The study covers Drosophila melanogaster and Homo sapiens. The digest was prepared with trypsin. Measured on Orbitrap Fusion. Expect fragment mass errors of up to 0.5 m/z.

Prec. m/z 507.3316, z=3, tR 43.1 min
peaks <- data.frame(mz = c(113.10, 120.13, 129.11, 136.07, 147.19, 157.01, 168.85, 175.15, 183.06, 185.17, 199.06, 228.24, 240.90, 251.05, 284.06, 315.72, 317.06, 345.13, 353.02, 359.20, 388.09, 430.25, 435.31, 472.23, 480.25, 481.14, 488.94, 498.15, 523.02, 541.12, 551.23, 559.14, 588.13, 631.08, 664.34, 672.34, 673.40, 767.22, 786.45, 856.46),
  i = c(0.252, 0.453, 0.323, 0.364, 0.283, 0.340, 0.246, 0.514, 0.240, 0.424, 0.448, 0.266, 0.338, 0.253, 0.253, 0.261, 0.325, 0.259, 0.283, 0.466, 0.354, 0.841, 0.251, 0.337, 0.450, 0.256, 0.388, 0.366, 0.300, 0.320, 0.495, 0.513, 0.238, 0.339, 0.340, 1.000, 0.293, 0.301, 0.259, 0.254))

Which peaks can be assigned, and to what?
147.19 y1 +K; 317.06 y3 +GL; 430.25 y4 +L; 559.14 y5 +E; 672.34 y6 +I; 856.46 y8 +AL; 480.25 b5; 551.23 b6 +A; 664.34 b7 +L; 631.08 b13²⁺; 129.11 y1-H2O; 251.05 b3-NH3; 359.20 b8-H2O²⁺; 472.23 b10-H2O²⁺; 673.40 y6 13C

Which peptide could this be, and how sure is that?
APVLVALALIELGLK
Match probability: 99%
Other possibilities: none close

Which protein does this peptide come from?
PRL-1 phosphatase (PRL-1, O61722, Drosophila melanogaster), residues 116 to 130.

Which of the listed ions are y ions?
y1, y3, y4, y5, y6 and y8.